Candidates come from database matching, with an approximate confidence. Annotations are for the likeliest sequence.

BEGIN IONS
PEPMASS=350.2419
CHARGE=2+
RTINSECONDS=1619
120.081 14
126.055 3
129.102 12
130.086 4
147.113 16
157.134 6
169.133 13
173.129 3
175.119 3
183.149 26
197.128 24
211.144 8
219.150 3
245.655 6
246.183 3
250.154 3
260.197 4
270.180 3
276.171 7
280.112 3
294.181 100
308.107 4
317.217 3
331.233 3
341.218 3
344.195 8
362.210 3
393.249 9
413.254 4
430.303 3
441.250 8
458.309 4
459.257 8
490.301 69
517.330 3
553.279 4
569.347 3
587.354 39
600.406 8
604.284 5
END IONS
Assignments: 147.113 [y1 +K], 260.197 [y2 +L], 331.233 [y3 +A], 430.303 [y4 +V], 600.406 [y6 +GL], 270.180 [b3 +VGL], 130.086 [y1-NH3], 129.102 [a2]
Best candidate: VGLVALK [tentative, 45%] or VGIVAIK [tentative, 45%]
Precursor neutral mass: 698.469 Da

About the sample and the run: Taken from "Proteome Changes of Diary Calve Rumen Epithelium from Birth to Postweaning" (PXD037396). This one is from Bos taurus. Sample conditions: strain: Holstein; material: rumen epithelium. enzyme=trypsin. Fragment spectra were generated by HCD and measured on Q Exactive HF.